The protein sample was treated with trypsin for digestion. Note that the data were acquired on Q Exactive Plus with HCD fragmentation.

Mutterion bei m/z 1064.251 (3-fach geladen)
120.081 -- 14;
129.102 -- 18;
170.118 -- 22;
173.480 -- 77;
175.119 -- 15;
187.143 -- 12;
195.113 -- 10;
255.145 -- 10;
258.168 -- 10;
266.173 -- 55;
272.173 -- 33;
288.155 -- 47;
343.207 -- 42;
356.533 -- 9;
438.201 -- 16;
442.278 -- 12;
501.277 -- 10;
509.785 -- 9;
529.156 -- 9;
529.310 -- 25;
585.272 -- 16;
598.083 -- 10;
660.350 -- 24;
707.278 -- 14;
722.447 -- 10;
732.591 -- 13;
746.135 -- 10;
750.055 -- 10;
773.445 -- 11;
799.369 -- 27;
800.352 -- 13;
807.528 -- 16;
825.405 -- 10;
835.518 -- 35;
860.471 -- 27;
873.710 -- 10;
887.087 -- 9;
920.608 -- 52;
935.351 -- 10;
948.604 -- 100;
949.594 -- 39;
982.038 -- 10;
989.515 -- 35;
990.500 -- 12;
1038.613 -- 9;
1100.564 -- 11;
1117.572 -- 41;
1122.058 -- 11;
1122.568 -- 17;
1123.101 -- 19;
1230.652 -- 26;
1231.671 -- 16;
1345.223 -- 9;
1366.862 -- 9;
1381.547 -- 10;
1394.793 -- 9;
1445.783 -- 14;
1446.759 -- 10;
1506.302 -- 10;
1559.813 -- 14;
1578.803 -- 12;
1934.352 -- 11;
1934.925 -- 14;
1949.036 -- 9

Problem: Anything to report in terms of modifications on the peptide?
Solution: Yes, report hydroxyisobutyrylation on K17.

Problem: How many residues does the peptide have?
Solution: 28 residues long.

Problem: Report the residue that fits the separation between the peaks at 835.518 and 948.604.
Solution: The match is leucine or isoleucine (L/I): gap 113.086, residue mass 113.084.

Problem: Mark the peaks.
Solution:
175.119,y1 +R
272.173,y2 +P
343.207,y3 +A
442.278,y4 +V
529.310,y5 +S
660.350,y6 +M
773.445,y7 +L
860.471,y8 +S
989.515,y9 +E
1117.572,y10 +Q
1230.652,y11 +L
1559.813,y13 +DK(hib)
1122.058,y19(2+)
835.518,b8
948.604,b9 +L
255.145,y2-NH3
920.608,a9
438.201,int(PPEN)
585.272,int(PPENF)
120.081,Imm-F
1122.568,y19(2+) iso1

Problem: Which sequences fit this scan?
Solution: INRPALGILPPENFVDK(hib)LQESLMSVAPR
How sure: high

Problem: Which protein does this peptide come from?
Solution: 4-aminobutyrate aminotransferase, mitochondrial (Abat, P61922), residues 126 to 153.

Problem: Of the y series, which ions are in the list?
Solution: y1, y2, y3, y4, y5, y6, y7, y8, y9, y10, y11, y13 and y19.

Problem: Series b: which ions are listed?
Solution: b8 and b9.